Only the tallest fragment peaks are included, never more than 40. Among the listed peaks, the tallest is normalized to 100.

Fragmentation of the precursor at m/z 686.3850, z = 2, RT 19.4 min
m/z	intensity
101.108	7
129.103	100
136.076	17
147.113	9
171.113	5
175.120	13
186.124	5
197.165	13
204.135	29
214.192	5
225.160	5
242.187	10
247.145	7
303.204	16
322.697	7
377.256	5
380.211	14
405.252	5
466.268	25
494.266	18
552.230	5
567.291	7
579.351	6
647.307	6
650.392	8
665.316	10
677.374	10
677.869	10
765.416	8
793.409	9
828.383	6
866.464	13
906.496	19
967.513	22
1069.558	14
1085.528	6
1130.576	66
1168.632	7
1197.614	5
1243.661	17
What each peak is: 101.108 is a1, 129.103 is y1-18, 136.076 is immonium Y, 147.113 is y1, 186.124 is y2-18, 204.135 is y2, 214.192 is a2, 225.160 is b2-17, 242.187 is b2, 303.204 is y3, 377.256 is a3, 405.252 is b3, 466.268 is y4, 579.351 is y5, 650.392 is y6, 677.374 is precursor-18(2+), 677.869 is precursor-17(2+), 765.416 is y7, 793.409 is b7, 866.464 is y8, 906.496 is b8, 967.513 is y9, 1069.558 is b9, 1130.576 is y10, 1168.632 is b10, 1243.661 is y11
Best hit: KIYTTDAIYVGK, probability 0.99
Modified residues: none
Monoisotopic mass: 1370.7446 Da
Intensity explained: 79%
Bonds covered: 11 of 11
Protein's organism: Methanococcus maripaludis
Neutral mass: 1370.755 Da
Order not shown by the fragments: none

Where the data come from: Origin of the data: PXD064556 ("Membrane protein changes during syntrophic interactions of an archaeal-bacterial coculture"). Organisms in this study: Nitratidesulfovibrio vulgaris str. Hildenborough and Methanococcus maripaludis S2. The sample: material: whole cells; medium: CCMA medium, anaerobic, 37 °C; time: stationary phase. Protease used: trypsin. Spectra were recorded on Orbitrap Exploris 480 using HCD fragmentation.